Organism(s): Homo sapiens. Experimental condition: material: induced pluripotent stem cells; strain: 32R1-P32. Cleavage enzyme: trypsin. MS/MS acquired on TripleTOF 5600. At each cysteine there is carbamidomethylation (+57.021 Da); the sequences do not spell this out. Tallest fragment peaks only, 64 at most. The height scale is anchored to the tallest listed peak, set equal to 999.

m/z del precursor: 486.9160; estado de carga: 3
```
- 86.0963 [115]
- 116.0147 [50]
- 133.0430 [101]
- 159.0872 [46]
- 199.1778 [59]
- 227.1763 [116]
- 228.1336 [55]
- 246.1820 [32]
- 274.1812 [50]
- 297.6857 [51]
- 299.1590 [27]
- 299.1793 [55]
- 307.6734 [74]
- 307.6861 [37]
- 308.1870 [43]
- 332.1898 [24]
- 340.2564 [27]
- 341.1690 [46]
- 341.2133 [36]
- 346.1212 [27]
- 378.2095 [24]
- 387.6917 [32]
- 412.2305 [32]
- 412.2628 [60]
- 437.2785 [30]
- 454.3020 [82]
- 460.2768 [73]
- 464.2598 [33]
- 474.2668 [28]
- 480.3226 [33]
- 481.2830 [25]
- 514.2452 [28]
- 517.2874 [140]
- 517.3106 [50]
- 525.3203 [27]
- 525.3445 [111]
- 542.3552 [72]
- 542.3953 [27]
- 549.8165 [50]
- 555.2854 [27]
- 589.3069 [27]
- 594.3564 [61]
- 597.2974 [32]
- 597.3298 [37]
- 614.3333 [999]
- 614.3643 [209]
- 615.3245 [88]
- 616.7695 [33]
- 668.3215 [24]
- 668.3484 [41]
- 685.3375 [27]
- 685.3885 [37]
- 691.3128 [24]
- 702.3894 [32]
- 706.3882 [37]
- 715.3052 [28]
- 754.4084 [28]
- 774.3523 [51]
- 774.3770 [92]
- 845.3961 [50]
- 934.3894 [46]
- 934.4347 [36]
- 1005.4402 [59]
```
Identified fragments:
517.2874	y4
614.3333	y5 +P
307.6734	y5^2
774.3770	y6 +C
387.6917	y6^2
934.3894	y7 +C
1005.4402	y8 +A
227.1763	b2 +IL
340.2564	b3 +L
454.3020	b4 +N
525.3445	b5 +A
845.3961	b7 +CC
299.1590	y5-17^2
437.2785	b4-17
668.3484	b6-17
199.1778	a2
228.1336	int LN
86.0963	L/I immonium
133.0430	C(cam) immonium
What it could be:
* ILLNACCPGWVR | 99%
Calculated monoisotopic mass: 1457.7272 Da
Precursor mass error: -0.7 ppm
Matched intensity: 54%
Backbone bonds with an ion: 7 of 11
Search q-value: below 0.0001
Taxon: Homo sapiens
Residues the ladder does not order: G9-R12